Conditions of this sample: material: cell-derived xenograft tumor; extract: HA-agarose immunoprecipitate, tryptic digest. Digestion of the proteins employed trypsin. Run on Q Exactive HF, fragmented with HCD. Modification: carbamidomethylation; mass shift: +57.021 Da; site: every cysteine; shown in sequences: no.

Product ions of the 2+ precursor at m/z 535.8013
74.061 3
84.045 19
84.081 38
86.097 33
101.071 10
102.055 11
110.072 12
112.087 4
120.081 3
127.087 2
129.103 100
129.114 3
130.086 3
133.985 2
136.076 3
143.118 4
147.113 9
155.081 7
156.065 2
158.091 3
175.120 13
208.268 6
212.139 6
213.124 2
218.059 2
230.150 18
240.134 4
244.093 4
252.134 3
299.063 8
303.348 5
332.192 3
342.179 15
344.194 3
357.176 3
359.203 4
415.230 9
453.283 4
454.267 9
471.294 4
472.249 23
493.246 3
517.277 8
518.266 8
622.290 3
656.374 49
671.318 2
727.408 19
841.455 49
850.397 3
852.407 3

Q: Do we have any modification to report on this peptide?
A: None to report.

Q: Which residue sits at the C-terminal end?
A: It is arginine (R).

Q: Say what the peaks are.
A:
175.120 y1 +R
359.203 y3 +PS
656.374 y6 +PSL
727.408 y7 +A
841.455 y8 +N
230.150 b2 +TK
344.194 b3 +N
415.230 b4 +A
158.091 y1-NH3
342.179 y3-NH3
212.139 b2-H2O
213.124 b2-NH3
74.061 a1
84.081 immonium K-NH3
86.097 immonium L/I
112.087 immonium R-NH3
129.114 immonium R

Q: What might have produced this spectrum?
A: TKNAPSLPSR, probability 99%

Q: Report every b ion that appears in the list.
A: b2, b3 and b4.

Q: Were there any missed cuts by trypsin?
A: After K2; 1 in total.

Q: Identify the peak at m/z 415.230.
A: m/z 415.230 is b4: the first 4 residues (TKNA), charge 1+.